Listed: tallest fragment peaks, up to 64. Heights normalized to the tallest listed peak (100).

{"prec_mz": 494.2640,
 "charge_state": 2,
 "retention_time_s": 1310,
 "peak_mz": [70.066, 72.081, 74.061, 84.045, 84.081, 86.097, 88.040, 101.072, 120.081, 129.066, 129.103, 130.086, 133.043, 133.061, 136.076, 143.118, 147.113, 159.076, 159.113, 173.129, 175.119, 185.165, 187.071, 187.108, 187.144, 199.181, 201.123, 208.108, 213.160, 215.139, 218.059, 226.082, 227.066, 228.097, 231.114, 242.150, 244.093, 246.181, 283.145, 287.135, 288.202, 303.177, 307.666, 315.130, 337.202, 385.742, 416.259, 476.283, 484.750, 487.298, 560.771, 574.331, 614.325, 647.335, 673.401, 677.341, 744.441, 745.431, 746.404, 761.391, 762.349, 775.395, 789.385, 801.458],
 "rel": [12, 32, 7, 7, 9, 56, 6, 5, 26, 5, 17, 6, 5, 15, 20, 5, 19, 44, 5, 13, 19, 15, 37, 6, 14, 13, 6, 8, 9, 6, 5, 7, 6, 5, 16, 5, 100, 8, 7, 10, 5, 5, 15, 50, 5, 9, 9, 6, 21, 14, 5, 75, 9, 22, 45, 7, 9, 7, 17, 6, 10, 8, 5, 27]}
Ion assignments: 175.12 y1; 303.18 y2; 416.26 y3; 487.30 y4; 574.33 y5; 673.40 y6; 337.20 y6 2+; 744.44 y7; 801.46 y8; 187.07 b2; 244.09 b3; 315.13 b4; 226.08 b3-H2O; 88.04 a1; 159.08 a2; 287.14 a4; 129.07 int(AG); 159.11 int(VS-CO); 187.11 int(VS); 242.15 int(LQ); 72.08 imm. V; 84.05 imm. Q-NH3; 86.10 imm. L/I; 101.07 imm. Q
Likeliest peptide: DAGAVSALQR
Chance of being right: 99%
Other candidates: n/a
Modified residues: none | Calculated mass: 986.5145 Da | Precursor mass error: -1.1 ppm | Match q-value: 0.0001 | Taxon: Psylliodes chrysocephalus | Observed mass: 986.513 Da | Residues the ladder does not order: D1-A2

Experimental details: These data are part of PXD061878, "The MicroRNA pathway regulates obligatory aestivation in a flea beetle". The sample comes from Psylliodes chrysocephalus. Recorded for this sample: material: whole body, adult females (pool of 4). Protease used: trypsin. How were the spectra acquired? On Q Exactive, using HCD.